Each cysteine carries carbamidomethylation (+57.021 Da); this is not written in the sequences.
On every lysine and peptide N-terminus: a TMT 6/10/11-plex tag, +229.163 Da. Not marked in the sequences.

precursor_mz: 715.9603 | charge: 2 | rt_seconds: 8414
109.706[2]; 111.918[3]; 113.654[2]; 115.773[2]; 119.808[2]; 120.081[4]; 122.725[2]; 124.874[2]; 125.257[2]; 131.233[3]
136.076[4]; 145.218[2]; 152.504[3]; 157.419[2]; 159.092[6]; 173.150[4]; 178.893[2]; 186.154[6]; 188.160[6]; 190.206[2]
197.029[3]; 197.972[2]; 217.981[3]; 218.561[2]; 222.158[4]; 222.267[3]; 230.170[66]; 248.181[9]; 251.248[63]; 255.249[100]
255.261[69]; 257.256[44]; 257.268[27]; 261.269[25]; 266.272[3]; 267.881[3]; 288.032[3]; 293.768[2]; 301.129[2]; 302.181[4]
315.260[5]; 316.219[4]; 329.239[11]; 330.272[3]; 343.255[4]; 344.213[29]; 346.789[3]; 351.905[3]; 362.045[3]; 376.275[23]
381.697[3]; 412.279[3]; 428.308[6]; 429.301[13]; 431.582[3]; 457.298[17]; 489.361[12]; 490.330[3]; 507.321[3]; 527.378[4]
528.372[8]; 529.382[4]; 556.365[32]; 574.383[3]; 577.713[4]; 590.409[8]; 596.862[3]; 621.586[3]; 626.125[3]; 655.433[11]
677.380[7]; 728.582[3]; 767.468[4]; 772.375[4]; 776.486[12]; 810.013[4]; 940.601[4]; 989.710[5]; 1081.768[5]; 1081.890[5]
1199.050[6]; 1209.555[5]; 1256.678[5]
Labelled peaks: 376.275 y1 +K; 489.361 y2 +I; 590.409 y3 +T; 776.486 y4 +W; 344.213 b1 +N; 457.298 b2 +L; 556.365 b3 +V; 655.433 b4 +V; 316.219 a1; 429.301 a2; 528.372 a3; 159.092 W immonium; 230.170 whole tag
Best hit: NLVVWTIK
Match confidence: secure, 99%
Molecular formula: C63[13C]8H117N13[15N]2O15; Calculated mass: 1429.9063 Da; Error: -0.2 ppm; Intensity explained: 30%; Bonds covered: 7 of 7; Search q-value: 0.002

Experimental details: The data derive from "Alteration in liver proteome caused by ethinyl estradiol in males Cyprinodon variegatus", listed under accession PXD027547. This sample is of Cyprinodon variegatus origin. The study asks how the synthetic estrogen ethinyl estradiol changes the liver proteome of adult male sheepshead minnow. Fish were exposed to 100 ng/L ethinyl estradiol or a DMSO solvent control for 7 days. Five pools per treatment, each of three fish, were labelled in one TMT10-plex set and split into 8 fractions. Sample conditions: run type: fraction series; material: liver; sex: male; TMT mix: 5 ethinyl estradiol 100 ng/L pools and 5 solvent control (DMSO) pools; time: 7 days exposure. Digested with trypsin. Measured on LTQ Orbitrap Elite.